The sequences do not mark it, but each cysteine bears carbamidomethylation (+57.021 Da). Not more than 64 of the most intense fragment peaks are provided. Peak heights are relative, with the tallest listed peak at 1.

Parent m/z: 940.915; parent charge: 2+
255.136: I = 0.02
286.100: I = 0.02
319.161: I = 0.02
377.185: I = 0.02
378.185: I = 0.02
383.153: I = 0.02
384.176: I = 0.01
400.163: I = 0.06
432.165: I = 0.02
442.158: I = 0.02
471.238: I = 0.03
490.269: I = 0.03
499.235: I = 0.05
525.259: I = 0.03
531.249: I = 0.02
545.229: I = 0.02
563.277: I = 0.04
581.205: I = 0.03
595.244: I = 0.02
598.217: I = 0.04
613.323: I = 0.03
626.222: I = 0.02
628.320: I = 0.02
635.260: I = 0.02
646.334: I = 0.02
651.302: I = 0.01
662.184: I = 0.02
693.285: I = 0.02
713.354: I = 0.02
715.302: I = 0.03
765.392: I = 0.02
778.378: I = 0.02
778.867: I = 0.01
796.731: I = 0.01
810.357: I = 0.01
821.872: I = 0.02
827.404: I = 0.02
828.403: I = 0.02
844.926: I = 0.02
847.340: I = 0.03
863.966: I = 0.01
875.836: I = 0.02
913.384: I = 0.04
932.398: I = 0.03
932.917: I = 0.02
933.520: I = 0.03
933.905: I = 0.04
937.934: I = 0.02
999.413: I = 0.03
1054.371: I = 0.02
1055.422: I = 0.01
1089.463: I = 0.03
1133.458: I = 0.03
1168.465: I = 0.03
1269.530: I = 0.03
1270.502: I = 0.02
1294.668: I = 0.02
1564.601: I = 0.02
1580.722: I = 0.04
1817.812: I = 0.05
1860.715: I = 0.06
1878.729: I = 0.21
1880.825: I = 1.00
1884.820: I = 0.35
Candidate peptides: {"FDHVITNM[Oxidation]N[Deamidated]NNYEPR": 0.25, "none of these": 0.75}
Observed mass: 1879.815 Da
Annotated peaks: y9+ at 1168.465, y10+ at 1269.530, y10++ at 635.260, b3+ at 400.163, b4+ at 499.235, b6+ at 713.354, b7+ at 827.404, b9+ at 1089.463, b9++ at 545.229, precursor-NH3++ at 932.398, precursor+ at 1880.825, b7+ isotope at 828.403

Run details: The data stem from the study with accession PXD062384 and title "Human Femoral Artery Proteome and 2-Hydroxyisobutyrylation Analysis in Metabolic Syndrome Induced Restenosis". In terms of species, the sample is from Homo sapiens. Proteins were subjected to digestion with trypsin. Instrument = timsTOF Pro. Fragment peaks have been charge-reduced to 1+ wherever their charge could be determined.